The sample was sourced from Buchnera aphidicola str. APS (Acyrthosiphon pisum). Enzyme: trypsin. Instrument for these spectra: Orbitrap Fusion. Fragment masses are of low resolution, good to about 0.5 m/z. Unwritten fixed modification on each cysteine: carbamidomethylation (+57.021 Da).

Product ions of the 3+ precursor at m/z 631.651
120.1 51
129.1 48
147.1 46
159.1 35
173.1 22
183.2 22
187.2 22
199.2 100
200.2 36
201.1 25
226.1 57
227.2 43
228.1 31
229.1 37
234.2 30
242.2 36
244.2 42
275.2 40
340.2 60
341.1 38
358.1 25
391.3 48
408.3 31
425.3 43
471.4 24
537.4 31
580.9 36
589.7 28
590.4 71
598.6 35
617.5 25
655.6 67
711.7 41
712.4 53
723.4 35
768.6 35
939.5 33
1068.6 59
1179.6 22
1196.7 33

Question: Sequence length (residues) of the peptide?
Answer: Length: 15 residues.

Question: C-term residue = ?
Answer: Lysine, K.

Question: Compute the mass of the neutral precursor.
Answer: 1891.931 Da, from (m/z − 1.00728) × 3.

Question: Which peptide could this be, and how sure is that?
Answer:
1. ENNILIQETDWFDKK: secure, 99%

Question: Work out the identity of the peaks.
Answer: 147.1: y1, 275.2: y2, 537.4: y4, 723.4: y5, 939.5: y7, 1068.6: y8, 1196.7: y9, 598.6: y9^2, 655.6: y10^2, 711.7: y11^2, 768.6: y12^2, 244.2: b2, 358.1: b3, 471.4: b4, 129.1: y1-H2O, 1179.6: y9-NH3, 120.1: imm. F, 159.1: imm. W

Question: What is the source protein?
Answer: Periplasmic chaperone PpiD (ppiD, P57550), residues 410 to 424.

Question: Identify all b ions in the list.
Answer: b2, b3 and b4.